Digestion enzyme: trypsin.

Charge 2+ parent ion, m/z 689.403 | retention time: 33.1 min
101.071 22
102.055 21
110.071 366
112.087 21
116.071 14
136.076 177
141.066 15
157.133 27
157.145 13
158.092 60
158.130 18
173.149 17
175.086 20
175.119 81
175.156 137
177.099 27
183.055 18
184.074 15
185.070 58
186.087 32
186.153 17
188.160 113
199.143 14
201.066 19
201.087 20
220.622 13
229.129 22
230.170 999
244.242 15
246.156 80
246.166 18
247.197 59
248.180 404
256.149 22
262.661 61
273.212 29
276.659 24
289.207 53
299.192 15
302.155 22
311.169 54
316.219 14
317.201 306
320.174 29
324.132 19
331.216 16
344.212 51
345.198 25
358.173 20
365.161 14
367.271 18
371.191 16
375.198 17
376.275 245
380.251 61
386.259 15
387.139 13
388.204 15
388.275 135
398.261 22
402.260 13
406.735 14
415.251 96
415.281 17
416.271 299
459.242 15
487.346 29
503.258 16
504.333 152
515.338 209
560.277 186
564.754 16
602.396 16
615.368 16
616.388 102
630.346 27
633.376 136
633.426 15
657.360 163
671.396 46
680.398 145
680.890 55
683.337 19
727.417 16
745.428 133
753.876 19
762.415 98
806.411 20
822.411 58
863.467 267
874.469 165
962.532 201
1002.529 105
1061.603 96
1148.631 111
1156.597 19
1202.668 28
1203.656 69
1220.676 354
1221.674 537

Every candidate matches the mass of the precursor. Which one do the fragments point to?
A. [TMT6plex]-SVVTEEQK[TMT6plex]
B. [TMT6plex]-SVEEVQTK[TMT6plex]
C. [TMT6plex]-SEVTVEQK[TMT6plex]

A, i.e. [TMT6plex]-SVVTEEQK[TMT6plex]. How many b and y ions match? 14 for A, 6 for B and 8 for C.

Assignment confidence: 99%
Peak assignments:
376.275,y1
504.333,y2
633.376,y3
762.415,y4
863.467,y5
962.532,y6
1061.603,y7
317.201,b1
416.271,b2
515.338,b3
616.388,b4
745.428,b5
874.469,b6
1002.529,b7
615.368,y3-H2O
398.261,b2-H2O
727.417,b5-H2O
289.207,a1
388.275,a2
487.346,a3
680.398,precursor-H2O++
680.890,precursor-NH3++
101.071,Q immonium
102.055,E immonium
230.170,intact tag